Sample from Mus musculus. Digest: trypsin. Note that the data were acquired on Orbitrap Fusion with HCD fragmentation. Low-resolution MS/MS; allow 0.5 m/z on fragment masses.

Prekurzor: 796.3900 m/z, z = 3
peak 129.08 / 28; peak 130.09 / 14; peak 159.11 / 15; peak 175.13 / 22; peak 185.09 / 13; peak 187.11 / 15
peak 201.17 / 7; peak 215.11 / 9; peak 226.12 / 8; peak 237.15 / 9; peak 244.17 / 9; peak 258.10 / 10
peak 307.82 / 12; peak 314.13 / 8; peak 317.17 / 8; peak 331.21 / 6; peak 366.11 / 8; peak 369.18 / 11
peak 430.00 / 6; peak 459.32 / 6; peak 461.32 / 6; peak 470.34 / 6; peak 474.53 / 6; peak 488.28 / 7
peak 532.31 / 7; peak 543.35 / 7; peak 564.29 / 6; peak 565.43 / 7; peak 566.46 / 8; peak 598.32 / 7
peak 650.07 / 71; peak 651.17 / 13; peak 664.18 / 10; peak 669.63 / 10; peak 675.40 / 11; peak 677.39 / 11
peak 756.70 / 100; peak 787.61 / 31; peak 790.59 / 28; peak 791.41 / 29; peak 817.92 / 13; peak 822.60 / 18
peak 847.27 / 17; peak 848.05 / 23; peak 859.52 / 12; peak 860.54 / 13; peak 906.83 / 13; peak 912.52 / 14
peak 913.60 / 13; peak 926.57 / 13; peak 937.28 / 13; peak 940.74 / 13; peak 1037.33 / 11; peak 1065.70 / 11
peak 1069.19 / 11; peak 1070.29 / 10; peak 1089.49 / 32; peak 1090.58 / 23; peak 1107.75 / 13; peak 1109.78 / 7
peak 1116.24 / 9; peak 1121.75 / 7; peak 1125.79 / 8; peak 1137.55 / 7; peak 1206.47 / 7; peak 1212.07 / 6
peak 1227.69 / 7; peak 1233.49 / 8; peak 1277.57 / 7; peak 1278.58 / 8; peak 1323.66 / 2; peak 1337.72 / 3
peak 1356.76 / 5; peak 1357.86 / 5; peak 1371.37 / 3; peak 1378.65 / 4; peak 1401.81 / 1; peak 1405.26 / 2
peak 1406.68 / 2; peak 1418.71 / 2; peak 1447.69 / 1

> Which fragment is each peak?
756.70 y_13++; 650.07 y_11++; 1089.49 b_9; 790.59 parent-H2O+++; 1090.58 b_9 M+1; 175.13 y_1; 822.60 y_14++; 159.11 Imm-W; 912.52 y_7-NH3; 937.28 y_16++; 307.82 y_5++; 369.18 b_3-NH3; 1065.70 y_18++; 258.10 b_2 or b_4++; 314.13 y_2-NH3; 1233.49 b_11; 1137.55 y_9-NH3; 543.35 y_4; 331.21 y_2

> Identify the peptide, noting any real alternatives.
TRQENDMVDSGPQWEAVLRR, high

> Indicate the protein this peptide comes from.
Band 4.1-like protein 4A (Epb41l4a, P52963), residues 502 to 521.

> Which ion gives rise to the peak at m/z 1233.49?
Peak m/z 1233.49 -> b_11: the first 11 residues (TRQENDMVDSG), charge 1+.

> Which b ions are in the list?
b9 and b11.